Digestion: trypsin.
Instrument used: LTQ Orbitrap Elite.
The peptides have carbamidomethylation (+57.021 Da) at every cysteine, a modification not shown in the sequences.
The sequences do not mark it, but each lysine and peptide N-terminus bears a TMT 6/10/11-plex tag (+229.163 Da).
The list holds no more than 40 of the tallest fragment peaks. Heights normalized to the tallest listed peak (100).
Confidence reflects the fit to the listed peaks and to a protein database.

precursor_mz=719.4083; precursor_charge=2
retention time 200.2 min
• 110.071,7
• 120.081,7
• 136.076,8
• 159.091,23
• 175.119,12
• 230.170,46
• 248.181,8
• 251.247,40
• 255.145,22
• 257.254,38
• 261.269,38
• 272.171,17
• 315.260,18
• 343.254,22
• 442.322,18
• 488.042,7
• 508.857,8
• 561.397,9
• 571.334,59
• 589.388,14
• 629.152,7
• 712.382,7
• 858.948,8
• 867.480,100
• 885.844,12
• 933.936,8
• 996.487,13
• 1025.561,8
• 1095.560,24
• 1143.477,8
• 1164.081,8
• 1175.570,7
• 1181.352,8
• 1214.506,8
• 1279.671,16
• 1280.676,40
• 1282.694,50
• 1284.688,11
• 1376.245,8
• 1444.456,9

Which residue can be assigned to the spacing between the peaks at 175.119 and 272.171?
Measured gap 97.052 versus residue mass 97.053: a match to proline (P).

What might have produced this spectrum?
1. IVFYDWLPR - 99%

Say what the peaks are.
867.480 = b(5)+; 571.334 = y(4)+; 230.170 = whole tag; 1095.560 = y(8)+; 159.091 = immonium W; 255.145 = y(2)-NH3+; 343.254 = b(1)+; 442.322 = b(2)+; 315.260 = a(1)+; 272.171 = y(2)+; 589.388 = b(3)+; 996.487 = y(7)+; 175.119 = y(1)+; 561.397 = a(3)+; 136.076 = immonium Y; 120.081 = immonium F

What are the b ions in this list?
b1, b2, b3 and b5.

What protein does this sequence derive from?
NAD(P)H oxidase (H2O2-forming) (MGAL_10B003361, A0A8B6EV54), residues 300 to 308.